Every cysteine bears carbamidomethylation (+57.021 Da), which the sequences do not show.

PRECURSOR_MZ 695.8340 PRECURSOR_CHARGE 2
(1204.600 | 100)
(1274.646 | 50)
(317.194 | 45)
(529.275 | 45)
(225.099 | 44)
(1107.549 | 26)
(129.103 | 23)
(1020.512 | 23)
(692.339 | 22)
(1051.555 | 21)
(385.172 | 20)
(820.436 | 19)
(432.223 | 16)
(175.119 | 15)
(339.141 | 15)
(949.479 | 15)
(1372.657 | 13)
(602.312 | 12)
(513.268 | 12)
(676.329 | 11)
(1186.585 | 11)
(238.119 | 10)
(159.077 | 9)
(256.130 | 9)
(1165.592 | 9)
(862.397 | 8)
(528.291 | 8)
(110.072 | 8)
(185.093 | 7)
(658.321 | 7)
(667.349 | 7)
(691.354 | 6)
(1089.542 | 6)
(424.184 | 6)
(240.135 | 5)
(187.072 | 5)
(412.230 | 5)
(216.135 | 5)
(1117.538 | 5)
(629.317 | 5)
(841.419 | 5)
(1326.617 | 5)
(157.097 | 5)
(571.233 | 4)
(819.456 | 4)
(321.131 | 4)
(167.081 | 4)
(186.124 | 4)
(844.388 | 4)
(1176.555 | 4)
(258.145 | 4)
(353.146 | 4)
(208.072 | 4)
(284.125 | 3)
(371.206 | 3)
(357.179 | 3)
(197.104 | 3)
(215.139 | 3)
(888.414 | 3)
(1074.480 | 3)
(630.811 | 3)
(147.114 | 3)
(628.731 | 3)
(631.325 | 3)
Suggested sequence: DAPSAEKYPN(+0.98)AAR (very high, 99%)
Mods: deamidation on N10
Calculated monoisotopic mass: 1389.6525 Da
Organism: Sordaria macrospora
Observed mass: 1389.653 Da
Residues whose order the peaks leave open: D1-A2
Peak identities:
ion	m/z
y11	1204.600
y3	317.194
y5	529.275
y10	1107.549
y9	1020.512
y6	692.339
int PSAE	385.172
y7	820.436
y4	432.223
y1	175.119
y8	949.479
int PSAEK	513.268
int PSAEKY	676.329
y11-H2O	1186.585
a2	159.077
a3	256.130
b8	862.397
int PS	185.093
y10-H2O	1089.542
b5-H2O	424.184
int EK-H2O	240.135
b2	187.072
y12-H2O 2+	629.317
int PS-CO	157.097
b6	571.233
int PS-H2O	167.081
b8-H2O	844.388
int EK	258.145
b4-H2O	353.146
b3	284.125
b10	1074.480

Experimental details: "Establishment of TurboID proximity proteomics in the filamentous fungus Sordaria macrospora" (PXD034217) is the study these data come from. Species sampled: Sordaria macrospora. Conditions of this sample: material: mycelium; medium: Sordaria Westergaard's medium with 50 nM biotin and 40 mg/L arginine; time: 4 days growth; treatment: biotin boost 10 µM, 30 min; extract: biotin affinity purification (Strep-Tactin). The digesting enzyme was trypsin. The spectra were recorded on Q Exactive HF. The peak lists were processed by MaxQuant, which moves fragments of known charge to their 1+ m/z.